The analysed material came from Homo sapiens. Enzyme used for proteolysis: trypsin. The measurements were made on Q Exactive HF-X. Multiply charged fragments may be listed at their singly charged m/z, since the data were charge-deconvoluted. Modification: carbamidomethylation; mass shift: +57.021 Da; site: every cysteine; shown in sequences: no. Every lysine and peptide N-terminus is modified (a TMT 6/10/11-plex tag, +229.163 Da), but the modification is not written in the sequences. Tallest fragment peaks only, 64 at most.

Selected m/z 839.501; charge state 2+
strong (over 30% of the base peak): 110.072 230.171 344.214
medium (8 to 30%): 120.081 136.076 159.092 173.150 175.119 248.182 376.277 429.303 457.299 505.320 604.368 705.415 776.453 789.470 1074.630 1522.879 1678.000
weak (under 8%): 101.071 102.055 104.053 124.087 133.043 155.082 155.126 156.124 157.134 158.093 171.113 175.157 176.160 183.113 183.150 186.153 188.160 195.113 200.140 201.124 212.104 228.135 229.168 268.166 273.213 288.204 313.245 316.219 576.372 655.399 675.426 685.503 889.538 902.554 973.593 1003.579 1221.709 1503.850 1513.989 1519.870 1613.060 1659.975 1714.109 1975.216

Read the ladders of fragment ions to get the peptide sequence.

For precursor m/z 839.501 and charge 2+: neutral mass 1676.987 Da.

With water plus a proton (19.018) as the starting point, the y ladder from the C-terminus reads:
y1 376.277: +357.259 = K(+229.16)
y2 505.320: +129.043 = E
y4 675.426: +170.106 = perhaps A + V, or G + L/I (order unknown)
y5 789.470: +114.044 = N
y6 902.554: +113.084 = L/I
y7 973.593: +71.039 = A
y9 1221.709: +248.116 = perhaps F + T (order unknown)
Remaining mass between the last y ion and MH+: 456.29 = perhaps A + R, or L/I + N, or Q + V, after taking off the terminal +229.16 (order unknown)

In the b series, reading runs from the N-terminus and begins at a proton (1.007):
b1 344.214: +343.207 = N with the terminal +229.16
b2 457.299: +113.085 = L/I
b3 604.368: +147.069 = F
b4 705.415: +101.047 = T
b5 776.453: +71.038 = A
b6 889.538: +113.085 = L/I
b7 1003.579: +114.041 = N

Putting the steps together: NLFTALN[gap 170.106]EK. This is not a full sequence. I and L are not distinguished.

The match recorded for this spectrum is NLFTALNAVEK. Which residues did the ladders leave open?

AV weighs 170.106, for the gap of 170.106.
The whole peptide comes to 1676.987 Da, against 1676.987 measured.

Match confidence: 99%
Annotation:
376.28: y1
505.32: y2
675.43: y4
789.47: y5
902.55: y6
973.59: y7
1221.71: y9
344.21: b1
457.30: b2
604.37: b3
705.42: b4
776.45: b5
889.54: b6
1003.58: b7
316.22: a1
429.30: a2
576.37: a3
1678.00: parent
102.06: immonium E
120.08: immonium F
230.17: tag ion